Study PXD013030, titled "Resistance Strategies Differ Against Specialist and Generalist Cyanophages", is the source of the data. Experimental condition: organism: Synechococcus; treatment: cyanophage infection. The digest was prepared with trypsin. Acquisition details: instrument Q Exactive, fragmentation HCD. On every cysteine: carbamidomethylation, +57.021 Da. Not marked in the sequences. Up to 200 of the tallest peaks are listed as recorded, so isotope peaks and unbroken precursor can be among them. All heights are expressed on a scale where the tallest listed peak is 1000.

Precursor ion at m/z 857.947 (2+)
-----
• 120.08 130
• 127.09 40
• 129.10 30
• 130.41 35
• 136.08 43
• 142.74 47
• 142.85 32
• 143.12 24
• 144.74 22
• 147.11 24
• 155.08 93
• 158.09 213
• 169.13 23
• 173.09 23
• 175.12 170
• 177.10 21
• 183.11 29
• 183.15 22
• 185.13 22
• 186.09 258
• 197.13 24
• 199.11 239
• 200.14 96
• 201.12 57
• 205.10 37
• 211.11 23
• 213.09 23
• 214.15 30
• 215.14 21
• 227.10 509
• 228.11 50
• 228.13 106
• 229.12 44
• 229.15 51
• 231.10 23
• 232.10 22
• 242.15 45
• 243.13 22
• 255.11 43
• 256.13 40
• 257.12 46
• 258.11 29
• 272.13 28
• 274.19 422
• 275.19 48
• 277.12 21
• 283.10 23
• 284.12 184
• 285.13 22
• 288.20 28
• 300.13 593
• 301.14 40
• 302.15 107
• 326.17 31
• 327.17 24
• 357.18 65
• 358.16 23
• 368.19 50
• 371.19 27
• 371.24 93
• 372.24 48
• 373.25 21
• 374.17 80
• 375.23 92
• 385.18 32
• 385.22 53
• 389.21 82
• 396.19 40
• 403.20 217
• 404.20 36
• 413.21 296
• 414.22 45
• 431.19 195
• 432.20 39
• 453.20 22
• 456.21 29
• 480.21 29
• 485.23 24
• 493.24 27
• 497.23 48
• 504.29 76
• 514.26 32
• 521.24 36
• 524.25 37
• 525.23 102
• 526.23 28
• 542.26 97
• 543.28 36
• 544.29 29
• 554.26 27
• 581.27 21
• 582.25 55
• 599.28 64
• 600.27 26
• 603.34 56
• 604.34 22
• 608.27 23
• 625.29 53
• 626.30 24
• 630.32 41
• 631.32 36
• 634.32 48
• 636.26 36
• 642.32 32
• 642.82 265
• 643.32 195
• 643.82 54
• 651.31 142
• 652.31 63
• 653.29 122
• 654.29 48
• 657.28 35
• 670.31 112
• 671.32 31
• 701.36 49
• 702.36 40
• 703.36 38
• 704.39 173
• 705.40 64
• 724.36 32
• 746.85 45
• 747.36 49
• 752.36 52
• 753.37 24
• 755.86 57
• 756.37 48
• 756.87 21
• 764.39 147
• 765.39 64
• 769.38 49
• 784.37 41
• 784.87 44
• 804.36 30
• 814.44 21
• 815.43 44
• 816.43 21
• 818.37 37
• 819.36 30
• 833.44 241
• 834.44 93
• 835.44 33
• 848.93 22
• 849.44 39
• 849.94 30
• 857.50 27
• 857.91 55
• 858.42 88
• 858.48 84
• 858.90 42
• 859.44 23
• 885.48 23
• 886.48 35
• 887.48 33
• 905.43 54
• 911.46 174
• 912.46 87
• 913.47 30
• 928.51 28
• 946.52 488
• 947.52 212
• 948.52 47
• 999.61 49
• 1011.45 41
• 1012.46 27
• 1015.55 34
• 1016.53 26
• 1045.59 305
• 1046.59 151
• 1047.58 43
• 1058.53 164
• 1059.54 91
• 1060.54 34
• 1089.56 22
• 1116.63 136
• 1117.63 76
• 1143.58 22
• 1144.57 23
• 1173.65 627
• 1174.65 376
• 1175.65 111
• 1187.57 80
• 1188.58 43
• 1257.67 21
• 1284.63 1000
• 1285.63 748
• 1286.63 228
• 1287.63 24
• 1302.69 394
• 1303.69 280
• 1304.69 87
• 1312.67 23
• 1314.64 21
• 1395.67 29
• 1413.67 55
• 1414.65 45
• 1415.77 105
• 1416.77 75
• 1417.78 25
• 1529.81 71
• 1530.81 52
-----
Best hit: unknown